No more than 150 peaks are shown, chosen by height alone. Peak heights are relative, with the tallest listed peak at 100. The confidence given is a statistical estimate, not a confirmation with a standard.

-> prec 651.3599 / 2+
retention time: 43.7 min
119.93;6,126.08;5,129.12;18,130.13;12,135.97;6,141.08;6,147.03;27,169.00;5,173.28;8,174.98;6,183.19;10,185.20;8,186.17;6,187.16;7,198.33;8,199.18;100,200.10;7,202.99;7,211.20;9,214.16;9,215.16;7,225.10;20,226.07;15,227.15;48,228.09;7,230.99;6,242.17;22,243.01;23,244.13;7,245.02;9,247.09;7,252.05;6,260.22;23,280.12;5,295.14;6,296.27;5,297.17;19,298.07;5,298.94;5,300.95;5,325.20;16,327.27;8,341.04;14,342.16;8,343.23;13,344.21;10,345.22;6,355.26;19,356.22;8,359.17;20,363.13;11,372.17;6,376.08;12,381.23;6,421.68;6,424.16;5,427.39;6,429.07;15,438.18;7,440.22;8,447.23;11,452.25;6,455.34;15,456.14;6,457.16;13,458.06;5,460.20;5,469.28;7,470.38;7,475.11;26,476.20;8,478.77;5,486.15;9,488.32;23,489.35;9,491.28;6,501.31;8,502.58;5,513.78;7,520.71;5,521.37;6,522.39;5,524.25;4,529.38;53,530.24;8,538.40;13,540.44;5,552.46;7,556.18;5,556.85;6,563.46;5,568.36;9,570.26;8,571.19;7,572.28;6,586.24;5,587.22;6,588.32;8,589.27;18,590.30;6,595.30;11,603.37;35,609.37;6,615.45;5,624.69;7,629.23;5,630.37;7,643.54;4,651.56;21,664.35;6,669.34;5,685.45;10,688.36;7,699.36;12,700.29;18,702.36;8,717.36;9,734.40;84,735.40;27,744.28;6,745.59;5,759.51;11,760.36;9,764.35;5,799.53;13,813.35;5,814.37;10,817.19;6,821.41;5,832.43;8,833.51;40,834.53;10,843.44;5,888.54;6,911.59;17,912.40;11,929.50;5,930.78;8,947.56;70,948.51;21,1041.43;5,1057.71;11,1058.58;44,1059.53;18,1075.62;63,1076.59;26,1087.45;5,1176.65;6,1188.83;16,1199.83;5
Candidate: ILQNVMDEVIK - high
Chemical formula: C57H100N14O18S
Precursor mass error: -0.6 ppm
Matched intensity: 46%
Taxon: Ruminiclostridium cellulolyticum
Observed mass: 1300.705 Da
Order not shown by the fragments: E8-V9
Assigned peaks: 129.12 -> y1-H2O | 147.03 -> y1 | 199.18 -> a2 | 227.15 -> b2 | 242.17 -> y2-H2O | 260.22 -> y2 | 327.27 -> a3 | 355.26 -> b3 | 452.25 -> b4-NH3 | 469.28 -> b4 | 488.32 -> y4 | 489.35 -> y4 isotope | 529.38 -> y9-H2O²⁺ | 538.40 -> y9²⁺ | 568.36 -> b5 | 603.37 -> y5 | 699.36 -> b6 | 717.36 -> y6-NH3 | 734.40 -> y6 | 735.40 -> y6 isotope | 814.37 -> b7 | 833.51 -> y7 | 834.53 -> y7 isotope | 929.50 -> y8-H2O | 947.56 -> y8 | 948.51 -> y8 isotope | 1058.58 -> y9-NH3 | 1059.53 -> y9-NH3 isotope | 1075.62 -> y9 | 1076.59 -> y9 isotope

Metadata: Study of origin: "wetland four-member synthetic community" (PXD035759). Sample conditions: organism: Ruminiclostridium cellulolyticum + Desulfovibrio vulgaris + Methanospirillum hungatei + Methanosaeta concilii; strain: H10 + Hildenborough + JF-1 + GP6; material: cells (quad-culture cell pellet); medium: modified VM medium with 10 g/L cellulose. The protease used was trypsin. Instrument used: LTQ Orbitrap Elite. Fragmentation used: HCD. Fragment m/z values are accurate only to about 0.5.